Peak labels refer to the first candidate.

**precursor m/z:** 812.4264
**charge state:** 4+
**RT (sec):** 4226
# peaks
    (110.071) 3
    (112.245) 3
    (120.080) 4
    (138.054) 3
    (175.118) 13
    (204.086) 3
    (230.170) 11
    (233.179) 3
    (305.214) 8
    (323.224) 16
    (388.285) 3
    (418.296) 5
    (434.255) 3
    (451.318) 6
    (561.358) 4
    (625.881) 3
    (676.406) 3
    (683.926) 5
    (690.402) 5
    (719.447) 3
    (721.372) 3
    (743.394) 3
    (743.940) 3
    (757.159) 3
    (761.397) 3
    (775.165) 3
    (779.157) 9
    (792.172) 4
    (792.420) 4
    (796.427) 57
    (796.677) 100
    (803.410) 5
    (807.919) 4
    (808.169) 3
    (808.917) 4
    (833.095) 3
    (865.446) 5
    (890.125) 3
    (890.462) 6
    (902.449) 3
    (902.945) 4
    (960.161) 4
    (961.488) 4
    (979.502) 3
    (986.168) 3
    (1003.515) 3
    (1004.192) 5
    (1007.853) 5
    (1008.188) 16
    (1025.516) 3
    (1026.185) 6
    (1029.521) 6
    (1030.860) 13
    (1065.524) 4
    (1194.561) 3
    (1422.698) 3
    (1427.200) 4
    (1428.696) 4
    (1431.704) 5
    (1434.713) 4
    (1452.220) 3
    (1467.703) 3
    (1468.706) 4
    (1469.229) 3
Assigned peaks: {"precursor-CH4SO⁴⁺ iso1": 796.677, "precursor-CH4SO⁴⁺": 796.427, "y1": 175.118, "tag ion": 305.214, "b6²⁺": 690.402, "y7": 865.446, "precursor-H2O⁴⁺": 807.919, "y9": 1065.524, "imm. F": 120.080, "precursor-NH3⁴⁺": 808.169, "b1": 434.255, "b5²⁺": 625.881, "y10": 1194.561}
Best match: [TMTpro]-EK[TMTpro]LQE[Methyl]EM[Oxidation]LQREEAENTLQSFR (long shot); alternatively [TMTpro]-E[Methyl]K[TMTpro]LQEEM[Oxidation]LQREEAENTLQSFR (long shot)
Measured neutral mass: 3245.676 Da

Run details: Species of origin: Homo sapiens. Enzymatic digestion was performed using trypsin. The instrument was Orbitrap Exploris 480, and the fragmentation method was HCD.